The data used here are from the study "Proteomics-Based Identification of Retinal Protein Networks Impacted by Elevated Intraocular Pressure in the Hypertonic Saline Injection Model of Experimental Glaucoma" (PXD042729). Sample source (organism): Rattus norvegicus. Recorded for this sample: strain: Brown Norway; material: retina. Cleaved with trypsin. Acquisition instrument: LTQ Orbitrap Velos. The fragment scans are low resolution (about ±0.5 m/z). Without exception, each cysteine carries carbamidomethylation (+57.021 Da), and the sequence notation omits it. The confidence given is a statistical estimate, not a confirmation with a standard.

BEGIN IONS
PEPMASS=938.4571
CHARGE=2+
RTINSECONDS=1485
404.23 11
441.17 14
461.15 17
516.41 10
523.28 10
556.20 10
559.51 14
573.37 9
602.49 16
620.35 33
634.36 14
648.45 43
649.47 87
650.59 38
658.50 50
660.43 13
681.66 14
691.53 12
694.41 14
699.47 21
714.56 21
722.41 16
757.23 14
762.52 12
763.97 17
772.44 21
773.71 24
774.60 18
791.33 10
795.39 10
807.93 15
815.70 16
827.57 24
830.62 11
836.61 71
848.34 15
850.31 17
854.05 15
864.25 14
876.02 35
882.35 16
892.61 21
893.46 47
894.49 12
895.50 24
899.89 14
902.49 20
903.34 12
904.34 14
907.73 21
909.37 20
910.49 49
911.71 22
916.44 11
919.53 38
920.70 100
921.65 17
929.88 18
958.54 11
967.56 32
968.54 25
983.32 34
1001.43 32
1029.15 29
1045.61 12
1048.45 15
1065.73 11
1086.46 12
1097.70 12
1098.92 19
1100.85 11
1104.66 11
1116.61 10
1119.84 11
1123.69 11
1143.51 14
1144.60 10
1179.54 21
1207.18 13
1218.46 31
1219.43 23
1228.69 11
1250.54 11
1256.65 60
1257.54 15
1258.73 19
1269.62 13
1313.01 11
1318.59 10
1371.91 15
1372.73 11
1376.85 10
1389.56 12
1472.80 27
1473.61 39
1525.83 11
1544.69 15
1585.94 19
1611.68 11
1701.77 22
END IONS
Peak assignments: y5+ 559.51 | y6+ +V 658.50 | y8+ +HD 910.49 | y9+ +G 967.56 | y11+ +CE 1256.65 | y13+ +TD 1472.80 | y14++ +A 772.44 | y15++ +K 836.61 | b4+ 404.23 | b6+ +TD 620.35 | b8+ +CE 909.37 | b11+ +GHD 1218.46 | b16+ 1701.77 | b10-NH3+ 1086.46 | b11+ 13C 1219.43 | y11+ 13C 1257.54
Assignment: GFKATDCEGHDVASLLR - almost certain, 99%
PTMs: only the fixed ones
Molecular formula: C79H126N24O27S
Calculated mass: 1874.8945 Da
Precursor error: +2.7 ppm
Matched intensity: 24%
Cleavages seen: 9 of 16
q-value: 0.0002
Species: Rattus norvegicus
Precursor neutral mass: 1874.900 Da
Residues the ladder does not order: G1-F2, T5-D6, C7-E8, H10-D11, A13-L16